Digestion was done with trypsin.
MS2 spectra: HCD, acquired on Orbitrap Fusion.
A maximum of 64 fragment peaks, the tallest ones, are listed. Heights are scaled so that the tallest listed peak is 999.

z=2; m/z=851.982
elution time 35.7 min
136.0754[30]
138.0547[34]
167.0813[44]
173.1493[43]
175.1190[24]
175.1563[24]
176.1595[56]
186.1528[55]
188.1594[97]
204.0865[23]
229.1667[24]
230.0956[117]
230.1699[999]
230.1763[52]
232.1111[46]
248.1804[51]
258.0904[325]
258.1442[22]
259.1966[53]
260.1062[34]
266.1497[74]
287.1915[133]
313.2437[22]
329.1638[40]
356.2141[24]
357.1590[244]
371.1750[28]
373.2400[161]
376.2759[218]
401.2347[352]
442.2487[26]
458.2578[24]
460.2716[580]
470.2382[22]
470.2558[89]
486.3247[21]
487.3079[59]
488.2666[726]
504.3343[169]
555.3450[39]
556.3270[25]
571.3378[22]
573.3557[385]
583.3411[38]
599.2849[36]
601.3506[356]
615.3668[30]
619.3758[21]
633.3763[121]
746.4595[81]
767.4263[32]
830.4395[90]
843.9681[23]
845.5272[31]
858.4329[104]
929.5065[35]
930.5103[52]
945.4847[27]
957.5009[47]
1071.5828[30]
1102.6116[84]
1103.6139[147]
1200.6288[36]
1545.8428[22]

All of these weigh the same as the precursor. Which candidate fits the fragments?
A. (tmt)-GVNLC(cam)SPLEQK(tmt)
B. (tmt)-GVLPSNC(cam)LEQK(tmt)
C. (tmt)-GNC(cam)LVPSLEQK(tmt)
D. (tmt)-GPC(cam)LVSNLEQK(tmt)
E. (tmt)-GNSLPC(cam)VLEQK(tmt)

Answer: E ((tmt)-GNSLPC(cam)VLEQK(tmt)). b and y ions with a match: 6 for A, 6 for B, 7 for C, 6 for D and 12 for E.

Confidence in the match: almost certain
Marked peaks: 376.28 (y1 +K(tmt)), 504.33 (y2 +Q), 633.38 (y3 +E), 746.46 (y4 +L), 845.53 (y5 +V), 1102.61 (y7 +PC(cam)), 287.19 (b1 +(tmt)-G), 401.23 (b2 +N), 488.27 (b3 +S), 601.35 (b4 +L), 858.43 (b6 +PC(cam)), 957.50 (b7 +V), 486.32 (y2-H2O), 487.31 (y2-NH3), 615.37 (y3-H2O), 470.26 (b3-H2O), 583.34 (b4-H2O), 259.20 (a1), 373.24 (a2), 460.27 (a3), 573.36 (a4), 830.44 (a6), 929.51 (a7), 230.10 (int PC(cam)-CO), 232.11 (int C(cam)V-CO), 258.09 (int PC(cam)), 260.11 (int C(cam)V), 357.16 (int PC(cam)V), 371.18 (int LPC(cam)), 599.28 (int PC(cam)VLE), 230.17 (intact tag)